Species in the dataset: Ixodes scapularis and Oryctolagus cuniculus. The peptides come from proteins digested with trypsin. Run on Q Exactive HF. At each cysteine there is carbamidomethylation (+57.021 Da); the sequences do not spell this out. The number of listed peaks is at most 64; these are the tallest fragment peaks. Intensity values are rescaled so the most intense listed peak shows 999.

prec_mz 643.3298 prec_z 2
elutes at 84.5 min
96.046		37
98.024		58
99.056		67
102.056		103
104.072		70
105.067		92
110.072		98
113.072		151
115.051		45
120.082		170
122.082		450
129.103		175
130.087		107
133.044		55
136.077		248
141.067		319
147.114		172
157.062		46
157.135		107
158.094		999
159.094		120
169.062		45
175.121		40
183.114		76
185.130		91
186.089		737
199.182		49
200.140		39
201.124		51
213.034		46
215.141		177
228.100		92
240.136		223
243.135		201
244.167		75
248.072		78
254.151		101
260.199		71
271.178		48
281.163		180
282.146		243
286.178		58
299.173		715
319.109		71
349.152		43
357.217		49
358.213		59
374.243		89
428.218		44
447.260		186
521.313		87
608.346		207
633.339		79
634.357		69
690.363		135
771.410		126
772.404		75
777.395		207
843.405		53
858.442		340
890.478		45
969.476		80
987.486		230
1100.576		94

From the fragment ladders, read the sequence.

The precursor is at m/z 643.3298, its charge is 2+, and its neutral mass is 1284.645 Da.

y ladder as read from the C-terminus, with water plus a proton (19.018) as the base:
y1 147.114: +128.096 = K
y2 260.199: +113.085 = L/I
y3 374.243: +114.044 = N
y4 521.313: +147.070 = F
y5 608.346: +87.033 = S
y6 771.410: +163.064 = Y
y7 858.442: +87.032 = S
y8 987.486: +129.044 = E
y9 1100.576: +113.090 = L/I
Last y ion to whole peptide (MH+): 185.08 = a gap consistent with A + N, or G + Q

b ladder (N-terminus first), start = proton (1.007):
b2 186.089: +185.082 = a gap consistent with A + N, or G + Q
b3 299.173: +113.084 = L/I
b4 428.218: +129.045 = E

These steps get as far as [gap 185.082]LESYSFNLK, leaving the gaps open. L = Leu or Ile.

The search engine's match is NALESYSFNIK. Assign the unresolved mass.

NA weighs 185.080, for the gap of 185.082.
Peptide mass: 1284.635 Da (calculated).

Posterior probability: 99%
Assigned peaks: 147.114 -> y1+; 260.199 -> y2+; 374.243 -> y3+; 521.313 -> y4+; 608.346 -> y5+; 771.410 -> y6+; 858.442 -> y7+; 987.486 -> y8+; 1100.576 -> y9+; 186.089 -> b2+; 299.173 -> b3+; 428.218 -> b4+; 129.103 -> y1-H2O+; 130.087 -> y1-NH3+; 357.217 -> y3-NH3+; 969.476 -> y8-H2O+; 169.062 -> b2-NH3+; 281.163 -> b3-H2O+; 282.146 -> b3-NH3+; 158.094 -> a2+; 271.178 -> a3+; 157.135 -> int. AL-CO; 185.130 -> int. AL; 215.141 -> int. LE-CO; 243.135 -> int. LE; 349.152 -> int. SFN; 102.056 -> immonium E; 120.082 -> immonium F; 136.077 -> immonium Y